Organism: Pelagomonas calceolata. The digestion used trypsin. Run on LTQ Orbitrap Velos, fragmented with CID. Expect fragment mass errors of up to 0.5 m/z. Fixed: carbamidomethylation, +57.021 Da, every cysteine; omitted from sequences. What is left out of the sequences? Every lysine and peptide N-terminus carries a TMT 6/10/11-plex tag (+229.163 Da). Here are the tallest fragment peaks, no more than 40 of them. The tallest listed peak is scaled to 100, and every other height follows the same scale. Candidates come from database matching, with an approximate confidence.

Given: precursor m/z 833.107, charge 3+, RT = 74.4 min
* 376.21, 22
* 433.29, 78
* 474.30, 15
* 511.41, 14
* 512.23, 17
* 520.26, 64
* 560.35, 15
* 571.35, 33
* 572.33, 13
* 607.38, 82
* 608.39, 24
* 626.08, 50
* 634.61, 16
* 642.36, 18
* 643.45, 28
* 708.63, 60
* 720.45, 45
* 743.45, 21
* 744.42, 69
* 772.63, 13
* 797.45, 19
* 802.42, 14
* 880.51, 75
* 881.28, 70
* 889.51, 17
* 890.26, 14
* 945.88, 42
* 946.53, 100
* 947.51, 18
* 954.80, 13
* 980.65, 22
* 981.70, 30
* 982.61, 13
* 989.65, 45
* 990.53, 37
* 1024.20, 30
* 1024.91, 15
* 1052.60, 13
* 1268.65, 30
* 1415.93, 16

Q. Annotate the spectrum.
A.
y1 376.21
y2 433.29
b2 474.30
y3 520.26
y4 607.38
y4 isotope 608.39
b9-H2O++ 626.08
b10++ 708.63
y5 720.45
b11++ 772.63
b13-H2O++ 880.51
b13++ 889.51
b14++ 945.88
b15-H2O++ 980.65
b15++ 989.65
b16-H2O++ 1024.20
b17-H2O++ 1052.60
b9 1268.65

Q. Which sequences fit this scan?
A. MIYNTESSLFQSFLSSGK
Match probability: 99%
Competing matches: none found